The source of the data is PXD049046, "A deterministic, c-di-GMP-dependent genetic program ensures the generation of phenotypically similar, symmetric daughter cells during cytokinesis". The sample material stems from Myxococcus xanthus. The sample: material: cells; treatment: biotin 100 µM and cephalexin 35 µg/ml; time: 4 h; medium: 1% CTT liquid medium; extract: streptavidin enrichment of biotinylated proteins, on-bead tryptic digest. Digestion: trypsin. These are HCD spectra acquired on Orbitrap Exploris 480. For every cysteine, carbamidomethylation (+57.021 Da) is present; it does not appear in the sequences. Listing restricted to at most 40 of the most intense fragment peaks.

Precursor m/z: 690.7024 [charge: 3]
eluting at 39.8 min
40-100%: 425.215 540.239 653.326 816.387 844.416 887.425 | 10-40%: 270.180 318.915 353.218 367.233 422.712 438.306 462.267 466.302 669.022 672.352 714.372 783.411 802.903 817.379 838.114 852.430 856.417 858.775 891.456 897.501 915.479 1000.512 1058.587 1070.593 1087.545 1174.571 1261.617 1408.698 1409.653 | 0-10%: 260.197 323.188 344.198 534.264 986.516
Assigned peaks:
816.39 → y6+
887.43 → y7+
653.33 → y5+
540.24 → y4+
425.22 → y3+
1408.70 → y12+
802.90 → y14++
1000.51 → y8+
466.30 → b5+
1087.55 → y9+
1261.62 → y11+
367.23 → b4+
1174.57 → y10+
1070.59 → b11+
852.43 → y15++
270.18 → b3+
438.31 → a5+
344.20 → int(PVF)
Possible identities:
1. VGIPVPVFSSSLAYLDSYR, probability 0.99
Modifications: none
Calculated mass: 2069.0833 Da
Mass error: +1.0 ppm
Intensity explained: 63%
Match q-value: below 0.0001
Protein match: 6-phosphogluconate dehydrogenase, decarboxylating (BHS09_04910, A0AAE6FW95)
Taxon: Myxococcus xanthus
Precursor neutral mass: 2069.085 Da
Residues the ladder does not order: V1-I3, P6-V7, S17-R19